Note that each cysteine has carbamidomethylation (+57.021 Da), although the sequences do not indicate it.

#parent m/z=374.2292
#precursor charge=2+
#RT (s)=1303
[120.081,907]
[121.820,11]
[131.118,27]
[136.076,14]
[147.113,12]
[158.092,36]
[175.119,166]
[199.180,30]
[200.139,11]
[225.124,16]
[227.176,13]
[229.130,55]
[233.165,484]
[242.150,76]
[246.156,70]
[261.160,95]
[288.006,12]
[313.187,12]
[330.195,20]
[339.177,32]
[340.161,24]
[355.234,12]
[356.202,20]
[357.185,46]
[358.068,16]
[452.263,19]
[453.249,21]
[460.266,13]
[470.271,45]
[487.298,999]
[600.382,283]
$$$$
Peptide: FLGVGVR (80%); else something unlisted (20%)
Peak assignments:
120.081,F immonium
158.092,y1-17
175.119,y1
233.165,a2
261.160,b2
313.187,internal GVGV
470.271,y5-17
487.298,y5
600.382,y6

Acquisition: The sample under study is from Homo sapiens. Sample conditions: material: cord blood serum; clinical group: HLA-conferred type 1 diabetes risk; time: birth. Proteins were proteolysed with trypsin. How were the spectra acquired? On Q Exactive HF, using HCD.